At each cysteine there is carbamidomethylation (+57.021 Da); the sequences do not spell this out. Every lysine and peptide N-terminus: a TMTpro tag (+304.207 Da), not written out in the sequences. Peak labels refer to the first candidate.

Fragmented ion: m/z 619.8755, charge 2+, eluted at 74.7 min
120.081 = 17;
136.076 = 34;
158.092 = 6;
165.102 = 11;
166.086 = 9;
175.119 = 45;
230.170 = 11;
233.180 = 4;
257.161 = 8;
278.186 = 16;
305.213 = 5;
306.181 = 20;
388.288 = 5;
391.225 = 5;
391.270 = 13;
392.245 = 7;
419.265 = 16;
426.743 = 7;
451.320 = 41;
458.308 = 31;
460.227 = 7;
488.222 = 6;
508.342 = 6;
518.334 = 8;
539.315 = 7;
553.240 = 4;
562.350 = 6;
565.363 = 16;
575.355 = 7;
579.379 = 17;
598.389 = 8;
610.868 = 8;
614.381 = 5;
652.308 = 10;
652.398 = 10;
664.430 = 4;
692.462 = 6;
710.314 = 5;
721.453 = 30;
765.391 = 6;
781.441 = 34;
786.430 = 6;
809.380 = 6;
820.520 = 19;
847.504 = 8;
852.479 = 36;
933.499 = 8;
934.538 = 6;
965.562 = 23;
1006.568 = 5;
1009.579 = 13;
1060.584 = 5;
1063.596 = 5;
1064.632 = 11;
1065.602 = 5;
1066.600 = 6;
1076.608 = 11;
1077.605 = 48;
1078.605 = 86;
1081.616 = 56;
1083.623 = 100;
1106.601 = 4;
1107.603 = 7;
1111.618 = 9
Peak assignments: [(175.12, "y(1)"), (458.31, "y(4)"), (847.50, "y(7)"), (392.25, "b(1)"), (539.32, "b(2)"), (652.40, "b(3)"), (781.44, "b(4)"), (852.48, "b(5)"), (965.56, "b(6)"), (1064.63, "b(7)"), (158.09, "y(1)-NH3"), (257.16, "y(2)-NH3"), (610.87, "parent-H2O++"), (120.08, "imm F"), (305.21, "intact tag")]
Peptide call: SFLEALVR, 99%
PTMs: only the fixed ones
Chemical formula: C51[13C]7H96N12[15N]2O15
Monoisotopic mass: 1237.7355 Da
Mass error: +0.8 ppm
Share of listed intensity explained: 26%
Bonds covered: 7 of 7
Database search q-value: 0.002
Observed mass: 1237.736 Da
Specificity: one end was not made by the enzyme

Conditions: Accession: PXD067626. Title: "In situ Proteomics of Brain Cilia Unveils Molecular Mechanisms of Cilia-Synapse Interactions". Sample source (organism): Mus musculus. Conditions of this sample: extract: streptavidin-enriched biotinylated proteins; fraction: fraction 9. Digest: trypsin. Note that fragmentation was by HCD.